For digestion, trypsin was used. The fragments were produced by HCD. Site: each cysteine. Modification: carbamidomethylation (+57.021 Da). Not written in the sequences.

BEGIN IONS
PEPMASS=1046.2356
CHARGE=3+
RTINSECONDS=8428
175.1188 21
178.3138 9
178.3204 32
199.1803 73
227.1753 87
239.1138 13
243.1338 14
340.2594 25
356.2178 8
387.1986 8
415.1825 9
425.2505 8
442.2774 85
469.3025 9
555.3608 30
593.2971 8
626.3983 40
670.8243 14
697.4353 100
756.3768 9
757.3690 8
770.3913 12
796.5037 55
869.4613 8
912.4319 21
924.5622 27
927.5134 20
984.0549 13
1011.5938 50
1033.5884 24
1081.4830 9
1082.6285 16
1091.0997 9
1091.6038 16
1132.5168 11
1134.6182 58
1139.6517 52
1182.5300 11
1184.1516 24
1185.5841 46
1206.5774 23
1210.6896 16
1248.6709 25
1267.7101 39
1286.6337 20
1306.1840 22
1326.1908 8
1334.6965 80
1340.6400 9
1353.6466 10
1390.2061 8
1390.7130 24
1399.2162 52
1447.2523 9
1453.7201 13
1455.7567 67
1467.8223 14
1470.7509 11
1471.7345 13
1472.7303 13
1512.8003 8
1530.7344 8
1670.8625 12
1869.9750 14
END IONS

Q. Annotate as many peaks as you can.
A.
| m/z | ion |
|---|---|
| 175.12 | y1 |
| 199.18 | a2 |
| 227.18 | b2 |
| 243.13 | internal-LE |
| 340.26 | b3 |
| 356.22 | internal-ILE |
| 387.20 | internal-RTE |
| 415.18 | internal-LEGD |
| 425.25 | y4-NH3 |
| 442.28 | y4 |
| 469.30 | b4 |
| 555.36 | y5 |
| 626.40 | y6 |
| 697.44 | y7 |
| 770.39 | b7 |
| 796.50 | y8 |
| 869.46 | b8 |
| 924.56 | y9 |
| 927.51 | y19^2+ |
| 984.05 | y20^2+ |
| 1011.59 | y10 |
| 1033.59 | y21^2+ |
| 1082.63 | y11 |
| 1091.10 | y22^2+ |
| 1091.60 | y22^2+ M+1 |
| 1134.62 | y23^2+ |
| 1139.65 | y12 |
| 1184.15 | y24^2+ |
| 1210.69 | y13 |
| 1248.67 | y25^2+ |
| 1267.71 | y14 |
| 1306.18 | y26^2+ |
| 1326.19 | y27-NH3^2+ |
| 1334.70 | y27^2+ |
| 1390.21 | y28-H2O^2+ |
| 1390.71 | y28-NH3^2+ |
| 1399.22 | y28^2+ |
| 1447.25 | y29-NH3^2+ |
| 1455.76 | y29^2+ |
| 1467.82 | y16 |
| 1869.98 | b17 |

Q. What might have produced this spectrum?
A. IILEGDEVSDVIRTESIGAGASQVAALPAVR (near certain)